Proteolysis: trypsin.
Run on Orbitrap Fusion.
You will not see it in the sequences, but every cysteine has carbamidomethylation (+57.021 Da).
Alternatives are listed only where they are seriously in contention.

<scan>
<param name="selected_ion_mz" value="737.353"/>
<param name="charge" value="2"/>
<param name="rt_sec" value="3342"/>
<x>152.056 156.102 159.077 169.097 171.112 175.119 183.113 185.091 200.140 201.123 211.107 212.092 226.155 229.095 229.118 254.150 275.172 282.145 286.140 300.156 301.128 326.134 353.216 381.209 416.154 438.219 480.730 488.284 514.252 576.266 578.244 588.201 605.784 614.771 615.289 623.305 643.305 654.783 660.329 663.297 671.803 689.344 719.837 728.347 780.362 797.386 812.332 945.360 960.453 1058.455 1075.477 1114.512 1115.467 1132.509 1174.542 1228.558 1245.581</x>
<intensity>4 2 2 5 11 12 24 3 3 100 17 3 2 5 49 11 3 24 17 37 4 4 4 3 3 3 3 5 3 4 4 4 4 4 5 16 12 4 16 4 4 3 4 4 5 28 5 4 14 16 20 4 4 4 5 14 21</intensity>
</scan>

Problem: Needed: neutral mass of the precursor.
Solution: The value is 1472.691 Da, the product of (m/z − 1.00728) and 2.

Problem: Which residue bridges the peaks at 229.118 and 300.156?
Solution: The gap amounts to 71.038; the matching residue is alanine (A) at residue mass 71.037.

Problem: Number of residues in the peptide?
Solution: 13 residues in total.

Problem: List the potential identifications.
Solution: EVAVDYHGDKNNL
Chance of being right: 0.99

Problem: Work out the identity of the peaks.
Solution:
m/z 201.123: a2
m/z 229.118: b2
m/z 300.156: b3
m/z 797.386: y7
m/z 282.145: b3-H2O
m/z 1245.581: y11
m/z 1075.477: y9
m/z 211.107: b2-H2O
m/z 286.140: internal AVD
m/z 1058.455: y9-NH3
m/z 660.329: y6
m/z 960.453: y8
m/z 1228.558: b11
m/z 643.305: y6-NH3
m/z 171.112: internal VA
m/z 1174.542: y10
m/z 780.362: y7-NH3
m/z 488.284: y4
m/z 229.095: internal NN
m/z 1114.512: b10
m/z 671.803: b12++
m/z 605.784: b11-H2O++
m/z 728.347: precursor-H2O++
m/z 301.128: internal YH
m/z 663.297: b12-NH3++
m/z 480.730: y8++
m/z 514.252: b5
m/z 416.154: internal DYH
m/z 381.209: b4-H2O

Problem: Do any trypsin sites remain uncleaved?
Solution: The missed-cleavage count is 1, with no cut after K10.

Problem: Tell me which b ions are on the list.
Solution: b2, b3, b5, b10, b11 and b12.

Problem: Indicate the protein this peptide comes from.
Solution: Transcriptional regulator, LysR family (SPO1110, Q5LUE4, Ruegeria pomeroyi), residues 288 to 300.